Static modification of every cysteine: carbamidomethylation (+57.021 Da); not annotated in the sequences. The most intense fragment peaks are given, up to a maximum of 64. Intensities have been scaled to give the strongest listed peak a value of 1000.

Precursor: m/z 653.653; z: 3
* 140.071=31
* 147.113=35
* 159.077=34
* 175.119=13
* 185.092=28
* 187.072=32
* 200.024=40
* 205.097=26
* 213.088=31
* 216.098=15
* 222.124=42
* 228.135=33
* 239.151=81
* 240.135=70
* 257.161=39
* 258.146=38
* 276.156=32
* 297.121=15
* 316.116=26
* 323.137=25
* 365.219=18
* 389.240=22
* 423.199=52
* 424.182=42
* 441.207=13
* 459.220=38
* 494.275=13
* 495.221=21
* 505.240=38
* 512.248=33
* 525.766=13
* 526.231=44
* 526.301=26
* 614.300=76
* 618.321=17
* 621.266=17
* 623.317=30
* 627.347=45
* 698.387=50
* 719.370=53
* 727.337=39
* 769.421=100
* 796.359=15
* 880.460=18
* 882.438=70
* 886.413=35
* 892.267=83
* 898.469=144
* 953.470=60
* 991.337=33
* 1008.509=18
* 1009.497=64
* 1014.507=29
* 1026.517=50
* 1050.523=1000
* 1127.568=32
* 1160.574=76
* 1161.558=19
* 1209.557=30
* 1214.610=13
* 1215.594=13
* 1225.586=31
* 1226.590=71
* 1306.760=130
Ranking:
1) QTQTATNSTQEAATHIEK 99%
Bond coverage: 12 of 17
From protein: Methyl-accepting chemotaxis protein signaling domain protein (TPHV1_130083, A0A0B7GVS5)
Protein positions: 365-382
Order not fixed by the main ion series: Q1-T4, A5-N7
Labelled peaks:
147.113,y1
213.088,b2-NH3
258.146,y2-H2O
276.156,y2
389.240,y3
441.207,b4-H2O
459.220,b4
512.248,b5-H2O
526.301,y4
627.347,y5
698.387,y6
727.337,b7-H2O
769.421,y7
880.460,y8-H2O
898.469,y8
1008.509,y9-H2O
1009.497,y9-NH3
1026.517,y9
1127.568,y10
1214.610,y11

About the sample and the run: The digesting enzyme was trypsin. Instrument used: Q Exactive.